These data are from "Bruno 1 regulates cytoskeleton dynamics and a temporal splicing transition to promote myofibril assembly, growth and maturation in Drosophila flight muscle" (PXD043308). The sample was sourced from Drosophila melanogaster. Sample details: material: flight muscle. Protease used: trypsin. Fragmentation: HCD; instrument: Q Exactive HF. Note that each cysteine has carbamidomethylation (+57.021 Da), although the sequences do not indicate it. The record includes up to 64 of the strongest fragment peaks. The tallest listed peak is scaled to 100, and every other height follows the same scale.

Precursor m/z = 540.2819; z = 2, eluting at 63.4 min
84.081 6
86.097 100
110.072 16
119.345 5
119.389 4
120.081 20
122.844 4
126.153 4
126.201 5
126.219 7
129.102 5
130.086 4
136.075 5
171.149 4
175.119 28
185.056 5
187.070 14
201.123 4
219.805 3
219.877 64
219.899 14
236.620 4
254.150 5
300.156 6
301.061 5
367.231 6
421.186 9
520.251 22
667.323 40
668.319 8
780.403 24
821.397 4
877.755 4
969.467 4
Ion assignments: {"y1+ +R": 175.119, "y3+ +MD": 421.186, "y4+ +V": 520.251, "y5+ +F": 667.323, "y6+ +L": 780.403, "b2+ +EG": 187.070, "b3+ +I": 300.156, "imm(L/I)": 86.097, "imm(F)": 120.081}
Possible sequences:
1. EGILFVMDR (almost certain)
Mods: none
Elemental formula: C48H78N12O14S
Error: +1.0 ppm
Bond coverage: 6 of 8
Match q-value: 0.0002
Observed mass: 1078.549 Da
Stretches of unproven order: E1-G2, M7-D8